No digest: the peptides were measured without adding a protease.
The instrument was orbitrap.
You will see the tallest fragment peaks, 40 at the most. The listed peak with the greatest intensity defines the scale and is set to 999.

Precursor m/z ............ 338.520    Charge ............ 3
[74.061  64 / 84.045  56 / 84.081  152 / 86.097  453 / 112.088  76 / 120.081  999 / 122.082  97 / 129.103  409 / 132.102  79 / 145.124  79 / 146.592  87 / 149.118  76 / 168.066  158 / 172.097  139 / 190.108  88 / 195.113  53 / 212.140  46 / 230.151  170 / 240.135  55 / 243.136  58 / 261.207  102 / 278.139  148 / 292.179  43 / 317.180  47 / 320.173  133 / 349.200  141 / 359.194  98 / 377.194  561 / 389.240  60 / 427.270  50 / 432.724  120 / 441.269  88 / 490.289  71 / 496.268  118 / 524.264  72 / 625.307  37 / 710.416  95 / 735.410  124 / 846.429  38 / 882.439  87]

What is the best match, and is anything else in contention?
RYGFTKEI
Confidence in the match: 99%
Other candidates: none

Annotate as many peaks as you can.
immonium T: 74.061
immonium E-H2O: 84.045
immonium K-NH3: 84.081
immonium L/I: 86.097
immonium R-NH3: 112.088
immonium F: 120.081
y1: 132.102
TK-H2O internal: 212.140
TK internal: 230.151
y2-H2O: 243.136
a2: 292.179
b2: 320.173
a3: 349.200
TKE internal: 359.194
b3: 377.194
y3: 389.240
b7-H2O²⁺: 432.724
y4: 490.289
a4: 496.268
b4: 524.264
b5: 625.307

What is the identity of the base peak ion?
The peak at m/z 120.081 is immonium F: the immonium ion of phenylalanine.

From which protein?
Serine/threonine-protein phosphatase with EF-hands 1 (PPEF1, O14829), residues 242 to 249.

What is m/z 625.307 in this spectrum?
m/z 625.307 is identified as b5, representing the first 5 residues (RYGFT), charge 1+.

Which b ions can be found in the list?
b2, b3, b4 and b5.